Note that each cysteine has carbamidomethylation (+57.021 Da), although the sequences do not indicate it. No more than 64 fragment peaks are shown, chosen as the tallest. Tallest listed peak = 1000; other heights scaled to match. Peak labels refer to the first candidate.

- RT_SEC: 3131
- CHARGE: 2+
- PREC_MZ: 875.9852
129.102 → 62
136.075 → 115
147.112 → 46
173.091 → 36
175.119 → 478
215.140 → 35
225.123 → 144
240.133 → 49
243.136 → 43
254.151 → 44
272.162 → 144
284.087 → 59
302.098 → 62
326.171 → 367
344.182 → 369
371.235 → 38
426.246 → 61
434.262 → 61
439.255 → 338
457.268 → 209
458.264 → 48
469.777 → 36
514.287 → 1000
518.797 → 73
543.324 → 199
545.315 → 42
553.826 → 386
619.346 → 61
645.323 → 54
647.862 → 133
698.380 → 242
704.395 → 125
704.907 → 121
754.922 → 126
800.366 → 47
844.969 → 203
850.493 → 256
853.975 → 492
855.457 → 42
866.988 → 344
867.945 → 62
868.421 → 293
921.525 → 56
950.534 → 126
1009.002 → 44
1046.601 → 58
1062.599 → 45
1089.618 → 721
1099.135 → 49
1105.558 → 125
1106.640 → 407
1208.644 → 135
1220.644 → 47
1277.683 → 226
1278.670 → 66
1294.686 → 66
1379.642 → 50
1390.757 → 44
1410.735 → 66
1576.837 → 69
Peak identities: 175.12: y1; 543.32: y5; 434.26: y8++; 469.78: y9++; 1106.64: y11; 553.83: y11++; 619.35: y12++; 647.86: y13++; 704.40: y14++; 754.92: y15++; 243.14: b2; 344.18: b3; 457.27: b4; 514.29: b5; 645.32: b6; 1208.64: b12; 1576.84: b16; 850.49: y8-NH3; 921.53: y9-NH3; 1089.62: y11-NH3; 545.32: y11-NH3++; 1220.64: y12-NH3; 1277.68: y13-NH3; 1390.76: y14-NH3; 225.12: b2-H2O; 326.17: b3-H2O; 439.26: b4-H2O; 215.14: a2; 866.99: parent-H2O++; 240.13: int. PAA; 254.15: int. TLG-H2O; 272.16: int. TLG
Possible identities:
  (+42.01)-TVTLGMPAAPARPLGTR, 99%
Modifications: acetylation on the N-terminus
Molecular formula: C76H131N23O22S
Bonds covered: 9 of 16
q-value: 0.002
Source protein: 4-hydroxy-3-methylbut-2-en-1-yl diphosphate synthase (flavodoxin) (ispG, Q0RDR2)
Residues: 2-18
Observed mass: 1749.956 Da

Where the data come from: organism=Frankia alni. Conditions of this sample: strain: ACN14a. Proteolytic enzyme: trypsin. MS/MS acquired on Q Exactive HF.